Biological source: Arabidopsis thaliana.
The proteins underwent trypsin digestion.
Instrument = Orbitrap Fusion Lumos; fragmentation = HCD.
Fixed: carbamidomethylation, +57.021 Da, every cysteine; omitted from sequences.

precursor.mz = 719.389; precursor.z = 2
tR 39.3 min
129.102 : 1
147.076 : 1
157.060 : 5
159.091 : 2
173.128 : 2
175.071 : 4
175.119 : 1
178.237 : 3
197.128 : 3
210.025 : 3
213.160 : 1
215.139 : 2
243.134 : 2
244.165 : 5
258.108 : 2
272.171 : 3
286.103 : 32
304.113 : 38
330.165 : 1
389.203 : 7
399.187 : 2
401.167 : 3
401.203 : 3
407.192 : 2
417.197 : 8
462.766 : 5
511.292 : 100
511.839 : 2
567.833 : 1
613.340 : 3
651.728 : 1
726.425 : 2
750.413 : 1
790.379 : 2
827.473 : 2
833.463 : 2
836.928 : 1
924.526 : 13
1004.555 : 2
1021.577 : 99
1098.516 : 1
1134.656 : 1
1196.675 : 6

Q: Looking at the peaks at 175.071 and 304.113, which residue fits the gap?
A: Gap of 129.042 observed, consistent with residue mass 129.043 for glutamate (E).

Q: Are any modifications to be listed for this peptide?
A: Nope.

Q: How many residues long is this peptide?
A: 13 residues in total.

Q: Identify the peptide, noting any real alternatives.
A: SSEIPPTLNNLPR (99%)

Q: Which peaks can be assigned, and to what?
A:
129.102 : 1 ?
147.076 : 1 a2
157.060 : 5 b2-H2O
159.091 : 2 ?
173.128 : 2 ?
175.071 : 4 b2
175.119 : 1 y1
178.237 : 3 ?
197.128 : 3 internal TL-H2O
210.025 : 3 ?
213.160 : 1 ?
215.139 : 2 internal TL
243.134 : 2 internal EI
244.165 : 5 ?
258.108 : 2 ?
272.171 : 3 y2
286.103 : 32 b3-H2O
304.113 : 38 b3
330.165 : 1 internal SEI
389.203 : 7 a4
399.187 : 2 b4-H2O
401.167 : 3 ?
401.203 : 3 ?
407.192 : 2 ?
417.197 : 8 b4
462.766 : 5 y8++
511.292 : 100 y9++
511.839 : 2 ?
567.833 : 1 y10++
613.340 : 3 y5
651.728 : 1 ?
726.425 : 2 y6
750.413 : 1 ?
790.379 : 2 ?
827.473 : 2 y7
833.463 : 2 ?
836.928 : 1 ?
924.526 : 13 y8
1004.555 : 2 y9-NH3
1021.577 : 99 y9
1098.516 : 1 ?
1134.656 : 1 y10
1196.675 : 6 ?